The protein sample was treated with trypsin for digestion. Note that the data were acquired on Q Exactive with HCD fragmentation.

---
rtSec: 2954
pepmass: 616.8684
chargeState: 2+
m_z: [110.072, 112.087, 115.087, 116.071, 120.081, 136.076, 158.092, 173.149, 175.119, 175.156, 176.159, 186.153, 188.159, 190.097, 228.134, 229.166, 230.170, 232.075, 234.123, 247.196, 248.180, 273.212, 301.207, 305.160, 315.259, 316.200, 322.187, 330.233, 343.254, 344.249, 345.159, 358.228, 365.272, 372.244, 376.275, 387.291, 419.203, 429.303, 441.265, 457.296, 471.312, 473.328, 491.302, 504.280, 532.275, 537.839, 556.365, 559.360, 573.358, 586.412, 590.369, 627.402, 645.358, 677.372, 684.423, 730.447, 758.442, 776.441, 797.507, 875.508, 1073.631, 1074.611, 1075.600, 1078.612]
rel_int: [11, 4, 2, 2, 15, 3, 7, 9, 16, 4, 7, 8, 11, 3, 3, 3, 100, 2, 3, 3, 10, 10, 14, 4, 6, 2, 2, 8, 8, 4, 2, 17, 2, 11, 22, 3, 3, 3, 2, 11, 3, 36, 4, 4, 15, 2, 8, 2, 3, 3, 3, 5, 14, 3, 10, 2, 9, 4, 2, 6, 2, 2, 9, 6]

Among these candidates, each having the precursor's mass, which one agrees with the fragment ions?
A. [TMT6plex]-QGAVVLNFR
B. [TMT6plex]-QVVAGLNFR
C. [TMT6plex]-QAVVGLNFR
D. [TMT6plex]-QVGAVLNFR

Selected: B, [TMT6plex]-QVVAGLNFR. b and y ions matched: 6 for A, 11 for B, 7 for C and 8 for D.

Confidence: 99%
Identified fragments:
  230.170 whole tag
  358.228 b1
  175.119 y1
  120.081 F immonium
  457.296 b2
  684.423 b5
  330.233 a1
  556.365 b3
  158.092 y1-NH3
  875.508 y8
  627.402 b4
  776.441 y7
  305.160 y2-NH3
  112.087 R-NH3 immonium
  677.372 y6
  419.203 y3-NH3
  429.303 a2
  228.134 int. VAG
  322.187 y2
  797.507 b6
Apparently also in the isolation window: [TMT6plex]-AAC[Carbamidomethyl]LLPK[TMT6plex] [z=2] - b2 372.244, y1 376.275, y2 473.328, b3 532.275, y3 586.412, b4 645.358, b5 758.442